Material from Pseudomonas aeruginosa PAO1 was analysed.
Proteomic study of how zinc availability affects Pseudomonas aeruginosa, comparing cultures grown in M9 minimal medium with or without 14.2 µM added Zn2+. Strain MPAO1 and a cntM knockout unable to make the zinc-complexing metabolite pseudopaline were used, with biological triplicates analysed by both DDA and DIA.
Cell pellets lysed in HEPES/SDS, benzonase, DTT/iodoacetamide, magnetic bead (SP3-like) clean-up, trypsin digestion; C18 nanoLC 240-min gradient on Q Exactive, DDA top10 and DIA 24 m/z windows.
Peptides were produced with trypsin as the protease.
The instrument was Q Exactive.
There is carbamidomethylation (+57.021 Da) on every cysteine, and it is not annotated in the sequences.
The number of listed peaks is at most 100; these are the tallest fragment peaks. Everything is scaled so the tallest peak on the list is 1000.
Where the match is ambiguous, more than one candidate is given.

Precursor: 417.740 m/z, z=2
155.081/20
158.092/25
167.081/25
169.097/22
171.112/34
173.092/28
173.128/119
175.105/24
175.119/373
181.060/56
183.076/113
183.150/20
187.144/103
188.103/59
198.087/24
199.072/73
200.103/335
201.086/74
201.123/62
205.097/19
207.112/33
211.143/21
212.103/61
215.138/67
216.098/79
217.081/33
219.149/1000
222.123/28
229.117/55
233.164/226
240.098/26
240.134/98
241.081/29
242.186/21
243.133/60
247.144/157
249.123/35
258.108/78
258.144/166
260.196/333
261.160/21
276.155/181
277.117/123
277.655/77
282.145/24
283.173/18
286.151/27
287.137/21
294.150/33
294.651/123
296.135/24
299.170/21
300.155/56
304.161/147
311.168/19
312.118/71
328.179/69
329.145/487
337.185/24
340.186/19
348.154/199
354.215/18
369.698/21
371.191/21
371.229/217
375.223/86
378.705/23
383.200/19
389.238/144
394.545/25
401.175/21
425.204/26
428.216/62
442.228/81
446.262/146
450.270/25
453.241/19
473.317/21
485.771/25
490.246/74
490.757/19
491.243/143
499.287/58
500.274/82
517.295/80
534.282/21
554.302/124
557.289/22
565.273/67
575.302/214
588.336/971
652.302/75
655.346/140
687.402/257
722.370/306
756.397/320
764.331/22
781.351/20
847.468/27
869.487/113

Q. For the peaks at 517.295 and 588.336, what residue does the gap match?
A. A gap of 71.041 fits alanine (A), residue mass 71.037.

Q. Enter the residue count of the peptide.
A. 7 amino acid residues.

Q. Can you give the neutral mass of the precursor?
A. In daltons, 833.465, from (m/z − 1.00728) × 2.

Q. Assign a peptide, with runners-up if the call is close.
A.
- FVAQELK (prob. 99%)

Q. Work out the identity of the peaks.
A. 260.196 y2, 389.238 y3, 517.295 y4, 588.336 y5, 687.402 y6, 247.144 b2, 242.186 y2-H2O, 371.229 y3-H2O, 499.287 y4-H2O, 500.274 y4-NH3, 219.149 a2, 299.170 VAQ internal, 329.145 AQE internal, 371.191 QEL internal, 428.216 VAQE internal, 442.228 AQEL internal
Probably co-isolated: APNTLTTHLER (3+), giving 169.097 b2, 175.119 y1, 304.161 y2, 554.302 y4, 655.346 y5, 756.397 y6, 869.487 y7